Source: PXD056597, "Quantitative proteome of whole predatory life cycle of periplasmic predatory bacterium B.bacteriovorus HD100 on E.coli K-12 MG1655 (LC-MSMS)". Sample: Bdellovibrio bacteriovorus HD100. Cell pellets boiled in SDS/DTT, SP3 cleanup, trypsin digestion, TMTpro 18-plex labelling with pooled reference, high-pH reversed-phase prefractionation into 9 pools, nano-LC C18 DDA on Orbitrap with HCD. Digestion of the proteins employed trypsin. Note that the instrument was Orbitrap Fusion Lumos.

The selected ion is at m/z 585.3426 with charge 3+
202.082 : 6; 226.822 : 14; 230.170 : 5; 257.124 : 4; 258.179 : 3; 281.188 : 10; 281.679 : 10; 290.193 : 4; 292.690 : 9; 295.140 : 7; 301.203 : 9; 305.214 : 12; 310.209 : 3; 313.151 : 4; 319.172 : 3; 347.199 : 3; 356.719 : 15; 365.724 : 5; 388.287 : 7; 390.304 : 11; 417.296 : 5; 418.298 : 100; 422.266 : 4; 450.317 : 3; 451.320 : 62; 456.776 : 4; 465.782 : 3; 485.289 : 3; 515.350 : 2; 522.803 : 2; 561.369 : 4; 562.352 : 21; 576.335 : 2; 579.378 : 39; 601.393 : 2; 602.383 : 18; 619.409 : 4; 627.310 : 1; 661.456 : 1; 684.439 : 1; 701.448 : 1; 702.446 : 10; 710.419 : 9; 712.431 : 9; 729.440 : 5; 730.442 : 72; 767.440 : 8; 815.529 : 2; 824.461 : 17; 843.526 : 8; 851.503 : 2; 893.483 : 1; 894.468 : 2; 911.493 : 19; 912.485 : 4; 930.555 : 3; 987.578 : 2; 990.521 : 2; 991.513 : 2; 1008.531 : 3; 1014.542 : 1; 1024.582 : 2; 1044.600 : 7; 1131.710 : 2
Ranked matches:
1. [+304.2071]-LPSQISGGMQK[+304.2071] - 99%
Formula: C64[13C]14H134N16[15N]4O22S
Calculated mass: 1753.0053 Da
Precursor mass error: +0.4 ppm
Share of listed intensity explained: 77%
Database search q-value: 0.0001
Observed mass: 1753.006 Da
Order taken from the database: none
Interpreted peaks: int. SGG 202.082, y2-NH3++ 281.679, y2++ 290.193, int. PSQ-H2O 295.140, intact tag 305.214, int. PSQ 313.151, y3-NH3++ 347.199, a1 390.304, b1 418.298, y1 451.320, b2 515.350, y2-H2O 561.369, y2-NH3 562.352, y2 579.378, b3 602.383, a4 702.446, y3 710.419, b4-H2O 712.431, b4 730.442, y4 767.440, a5 815.529, y5 824.461, b5 843.526, y6-H2O 893.483, y6-NH3 894.468, y6 911.493, b6 930.555, b7 987.578, y7 1024.582, b8 1044.600